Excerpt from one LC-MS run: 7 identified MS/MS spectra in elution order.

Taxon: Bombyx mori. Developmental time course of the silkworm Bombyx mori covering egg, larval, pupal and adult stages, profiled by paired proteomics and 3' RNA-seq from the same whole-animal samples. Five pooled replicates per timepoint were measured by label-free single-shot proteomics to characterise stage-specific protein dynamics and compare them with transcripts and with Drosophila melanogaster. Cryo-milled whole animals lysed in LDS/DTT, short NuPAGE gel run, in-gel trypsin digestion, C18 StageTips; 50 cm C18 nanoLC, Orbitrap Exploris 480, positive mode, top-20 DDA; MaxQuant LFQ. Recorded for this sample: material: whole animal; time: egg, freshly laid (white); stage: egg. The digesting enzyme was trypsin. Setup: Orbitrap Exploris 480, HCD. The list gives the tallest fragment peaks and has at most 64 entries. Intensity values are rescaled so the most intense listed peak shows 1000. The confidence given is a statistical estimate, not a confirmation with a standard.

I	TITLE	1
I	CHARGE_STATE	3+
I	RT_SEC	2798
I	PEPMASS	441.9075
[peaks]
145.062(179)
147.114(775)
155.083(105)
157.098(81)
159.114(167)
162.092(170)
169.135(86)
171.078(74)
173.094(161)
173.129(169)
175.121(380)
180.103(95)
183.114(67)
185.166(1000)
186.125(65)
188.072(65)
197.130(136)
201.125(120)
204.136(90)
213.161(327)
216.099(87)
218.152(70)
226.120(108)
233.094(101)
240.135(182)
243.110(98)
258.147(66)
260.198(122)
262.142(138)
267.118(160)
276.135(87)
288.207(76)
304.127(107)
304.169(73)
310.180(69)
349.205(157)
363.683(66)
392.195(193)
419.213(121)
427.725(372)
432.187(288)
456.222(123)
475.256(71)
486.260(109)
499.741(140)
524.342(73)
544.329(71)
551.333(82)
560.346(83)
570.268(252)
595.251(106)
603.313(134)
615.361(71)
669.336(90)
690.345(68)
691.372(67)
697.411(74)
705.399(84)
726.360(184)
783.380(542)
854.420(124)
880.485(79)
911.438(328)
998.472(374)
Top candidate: IVLSGAGGVEHER 99%
Molecular formula: C56H94N18O19
Calculated mass: 1322.6943 Da
Protein: Mitochondrial-processing peptidase subunit beta (A0A8R2GE06)
Identified fragments: [(185.166, "a2"), (783.380, "y7"), (175.121, "y1"), (998.472, "y10"), (911.438, "y9"), (213.161, "b2"), (570.268, "y4"), (392.195, "y7 2+"), (726.360, "y6"), (240.135, "internal LSG-H2O"), (499.741, "y10 2+"), (854.420, "y8"), (456.222, "y9 2+"), (243.110, "internal GAGG"), (669.336, "y5"), (216.099, "internal SGA"), (363.683, "y6 2+"), (258.147, "internal LSG")]
Probable second peptide in the scan: KLDEFSGANVDK [z=3] - y1 147.114, y2 262.142, y4 475.256, b4 486.260, y6 603.313, y7 690.345

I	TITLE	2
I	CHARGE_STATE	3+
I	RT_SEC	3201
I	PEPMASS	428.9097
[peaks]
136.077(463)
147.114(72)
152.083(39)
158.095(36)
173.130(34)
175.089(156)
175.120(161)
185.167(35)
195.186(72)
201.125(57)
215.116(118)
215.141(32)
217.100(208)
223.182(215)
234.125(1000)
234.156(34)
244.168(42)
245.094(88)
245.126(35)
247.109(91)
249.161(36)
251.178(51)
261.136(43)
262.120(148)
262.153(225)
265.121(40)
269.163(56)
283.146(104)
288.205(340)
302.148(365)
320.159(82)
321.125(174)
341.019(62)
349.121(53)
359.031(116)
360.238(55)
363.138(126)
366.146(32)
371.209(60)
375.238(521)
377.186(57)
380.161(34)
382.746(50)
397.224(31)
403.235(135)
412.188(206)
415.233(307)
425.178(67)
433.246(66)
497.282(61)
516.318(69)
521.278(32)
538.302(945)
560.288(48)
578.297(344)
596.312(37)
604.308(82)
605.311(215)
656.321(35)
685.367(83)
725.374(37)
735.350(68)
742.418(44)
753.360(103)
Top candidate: FKHENIIDIR 90%
Molecular formula: C58H93N17O16
Calculated mass: 1283.6986 Da
Protein: Mitogen-activated protein kinase (ERK, Q3C2L4)
Identified fragments: [(288.205, "y2"), (175.120, "y1"), (403.235, "y3"), (516.318, "y4"), (158.095, "y1-NH3"), (656.321, "b5")]

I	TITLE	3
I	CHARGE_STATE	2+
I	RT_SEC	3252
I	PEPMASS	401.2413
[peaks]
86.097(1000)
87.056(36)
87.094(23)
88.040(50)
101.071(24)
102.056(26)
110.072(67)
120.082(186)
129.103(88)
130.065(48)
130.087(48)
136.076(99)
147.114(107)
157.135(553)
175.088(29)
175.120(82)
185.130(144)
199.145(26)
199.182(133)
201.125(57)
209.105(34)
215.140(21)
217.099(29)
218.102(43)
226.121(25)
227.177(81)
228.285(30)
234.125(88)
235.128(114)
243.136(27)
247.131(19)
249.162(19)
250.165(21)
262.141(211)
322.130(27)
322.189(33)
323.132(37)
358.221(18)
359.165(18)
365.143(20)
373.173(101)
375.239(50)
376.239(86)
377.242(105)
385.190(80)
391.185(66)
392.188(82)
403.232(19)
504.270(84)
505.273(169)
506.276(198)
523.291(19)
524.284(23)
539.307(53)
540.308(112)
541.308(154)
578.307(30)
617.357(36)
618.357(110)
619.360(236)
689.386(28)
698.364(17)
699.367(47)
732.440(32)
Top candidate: ALILEDK 98%
Molecular formula: C36H64N8O12
Calculated mass: 800.4644 Da
Identified fragments: [(86.097, "immonium L/I"), (157.135, "a2"), (262.141, "y2"), (185.130, "b2"), (199.182, "internal LI-CO"), (147.114, "y1"), (373.173, "y3-H2O"), (129.103, "y1-H2O"), (504.270, "y4"), (227.177, "internal LI"), (391.185, "y3"), (88.040, "immonium D"), (130.087, "y1-NH3"), (617.357, "y5"), (243.136, "internal LE"), (102.056, "immonium E"), (215.140, "internal LE-CO")]

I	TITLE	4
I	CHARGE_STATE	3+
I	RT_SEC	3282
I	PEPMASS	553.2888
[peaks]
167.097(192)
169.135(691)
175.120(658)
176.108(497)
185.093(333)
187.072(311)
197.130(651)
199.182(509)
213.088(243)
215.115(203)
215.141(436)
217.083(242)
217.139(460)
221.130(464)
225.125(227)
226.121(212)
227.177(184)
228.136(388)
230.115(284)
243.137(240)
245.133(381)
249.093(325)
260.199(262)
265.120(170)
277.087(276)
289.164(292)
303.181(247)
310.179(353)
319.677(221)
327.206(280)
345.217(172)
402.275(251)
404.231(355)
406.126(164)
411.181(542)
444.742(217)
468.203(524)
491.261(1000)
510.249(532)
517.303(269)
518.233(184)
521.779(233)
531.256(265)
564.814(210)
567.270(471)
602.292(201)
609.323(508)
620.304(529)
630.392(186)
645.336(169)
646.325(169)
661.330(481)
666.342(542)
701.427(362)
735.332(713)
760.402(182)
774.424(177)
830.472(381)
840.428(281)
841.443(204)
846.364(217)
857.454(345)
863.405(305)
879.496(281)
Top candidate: ELGETPSAVC(cam)KEPLK 90%
Molecular formula: C71H120N18O25S
Calculated mass: 1656.8393 Da
Identified fragments: [(411.181, "b4-H2O"), (215.141, "a2"), (260.199, "y2"), (243.137, "b2"), (225.125, "b2-H2O"), (564.814, "y10 2+"), (774.424, "y6")]

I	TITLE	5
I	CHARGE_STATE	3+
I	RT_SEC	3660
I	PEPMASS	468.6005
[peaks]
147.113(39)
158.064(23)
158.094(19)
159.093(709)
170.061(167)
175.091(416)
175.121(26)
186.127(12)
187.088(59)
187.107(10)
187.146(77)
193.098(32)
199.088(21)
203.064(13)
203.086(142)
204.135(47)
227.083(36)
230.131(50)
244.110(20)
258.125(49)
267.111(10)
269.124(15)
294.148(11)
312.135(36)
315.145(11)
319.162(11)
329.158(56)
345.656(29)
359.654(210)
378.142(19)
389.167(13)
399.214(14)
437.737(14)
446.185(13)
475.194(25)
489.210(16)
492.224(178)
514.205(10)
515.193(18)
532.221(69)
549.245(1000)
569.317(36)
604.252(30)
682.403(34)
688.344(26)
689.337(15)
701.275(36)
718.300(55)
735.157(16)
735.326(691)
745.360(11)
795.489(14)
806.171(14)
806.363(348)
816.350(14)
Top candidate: TLQEHLLGLSHR 90%
Molecular formula: C61H102N20O18
Calculated mass: 1402.7681 Da
Protein: Division abnormally delayed protein (A0A8R2AKS2)
Identified fragments: [(187.146, "a2"), (569.317, "y5"), (682.403, "y6"), (175.121, "y1"), (158.094, "y1-NH3"), (437.737, "b8-H2O 2+"), (399.214, "y3"), (795.489, "y7")]

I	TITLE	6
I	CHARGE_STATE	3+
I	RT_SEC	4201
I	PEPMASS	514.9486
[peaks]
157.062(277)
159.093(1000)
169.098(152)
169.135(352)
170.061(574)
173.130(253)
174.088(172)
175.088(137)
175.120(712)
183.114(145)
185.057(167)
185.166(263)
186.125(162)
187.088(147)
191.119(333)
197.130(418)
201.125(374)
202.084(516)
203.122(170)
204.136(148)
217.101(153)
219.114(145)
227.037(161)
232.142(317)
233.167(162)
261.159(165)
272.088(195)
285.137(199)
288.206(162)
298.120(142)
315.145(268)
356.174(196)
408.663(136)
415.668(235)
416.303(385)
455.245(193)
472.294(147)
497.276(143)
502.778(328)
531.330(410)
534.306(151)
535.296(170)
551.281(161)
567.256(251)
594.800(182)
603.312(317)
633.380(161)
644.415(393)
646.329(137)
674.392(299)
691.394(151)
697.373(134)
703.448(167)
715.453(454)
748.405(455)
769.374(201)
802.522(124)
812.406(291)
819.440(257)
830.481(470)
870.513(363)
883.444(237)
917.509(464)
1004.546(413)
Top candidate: WQMVQPVGDKLNK 90%
Molecular formula: C69H111N19O19S
Calculated mass: 1541.8024 Da
Identified fragments: [(159.093, "immonium W"), (870.513, "y8"), (674.392, "y6"), (315.145, "b2"), (261.159, "y2"), (298.120, "b2-NH3")]

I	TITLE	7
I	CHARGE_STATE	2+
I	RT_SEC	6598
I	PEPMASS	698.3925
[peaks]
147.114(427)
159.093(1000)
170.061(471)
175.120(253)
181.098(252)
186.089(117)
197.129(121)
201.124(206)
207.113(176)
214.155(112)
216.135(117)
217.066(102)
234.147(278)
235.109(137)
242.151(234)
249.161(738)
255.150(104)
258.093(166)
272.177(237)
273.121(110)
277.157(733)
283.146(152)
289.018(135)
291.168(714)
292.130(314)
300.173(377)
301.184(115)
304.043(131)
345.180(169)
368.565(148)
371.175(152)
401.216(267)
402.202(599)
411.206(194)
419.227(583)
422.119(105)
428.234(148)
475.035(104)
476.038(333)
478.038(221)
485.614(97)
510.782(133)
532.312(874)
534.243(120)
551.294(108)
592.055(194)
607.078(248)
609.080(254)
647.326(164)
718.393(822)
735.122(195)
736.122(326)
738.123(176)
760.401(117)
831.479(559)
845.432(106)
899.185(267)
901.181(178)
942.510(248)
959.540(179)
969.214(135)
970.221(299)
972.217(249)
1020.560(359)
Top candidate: IYVPC(cam)IYLLNK 90%
Molecular formula: C67H106N14O16S
Calculated mass: 1394.7632 Da
Protein: GTP-binding protein 128up (A0A8R2QXG6)
Identified fragments: [(249.161, "a2"), (277.157, "b2"), (147.114, "y1"), (1020.560, "y8"), (510.782, "y8 2+")]